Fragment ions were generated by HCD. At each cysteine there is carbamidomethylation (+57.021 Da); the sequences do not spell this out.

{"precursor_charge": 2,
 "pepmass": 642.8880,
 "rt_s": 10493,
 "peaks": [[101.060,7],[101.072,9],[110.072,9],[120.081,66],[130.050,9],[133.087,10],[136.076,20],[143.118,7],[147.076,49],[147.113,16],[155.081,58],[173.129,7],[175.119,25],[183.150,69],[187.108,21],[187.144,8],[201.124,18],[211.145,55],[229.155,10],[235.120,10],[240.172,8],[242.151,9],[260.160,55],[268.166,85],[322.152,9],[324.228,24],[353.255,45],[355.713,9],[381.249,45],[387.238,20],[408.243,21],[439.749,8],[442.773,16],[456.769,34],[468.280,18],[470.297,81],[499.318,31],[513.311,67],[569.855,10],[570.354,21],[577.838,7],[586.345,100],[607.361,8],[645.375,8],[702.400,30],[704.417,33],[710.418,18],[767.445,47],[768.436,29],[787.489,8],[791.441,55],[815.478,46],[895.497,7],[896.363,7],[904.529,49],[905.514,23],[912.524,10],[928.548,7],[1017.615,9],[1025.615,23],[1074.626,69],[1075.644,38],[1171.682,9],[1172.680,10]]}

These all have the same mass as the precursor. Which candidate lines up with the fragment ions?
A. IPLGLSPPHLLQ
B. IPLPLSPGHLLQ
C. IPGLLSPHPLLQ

C - IPGLLSPHPLLQ.

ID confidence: 99%
Peak assignments:
147.076 y1
260.160 y2
470.297 y4
607.361 y5
704.417 y6
791.441 y7
904.529 y8
1017.615 y9
1074.626 y10
1171.682 y11
586.345 y11(2+)
211.145 b2
268.166 b3
381.249 b4
815.478 b8
408.243 b8(2+)
912.524 b9
456.769 b9(2+)
1025.615 b10
513.311 b10(2+)
569.855 b11(2+)
130.050 y1-NH3
242.151 y2-H2O
577.838 y11-NH3(2+)
183.150 a2
240.172 a3
353.255 a4
155.081 internal-PG
173.129 internal-LS-CO
201.124 internal-LS
235.120 internal-PH
322.152 internal-SPH
324.228 internal-PLL
468.280 internal-PGLLS
101.072 Imm-Q
110.072 Imm-H
1172.680 y11 13C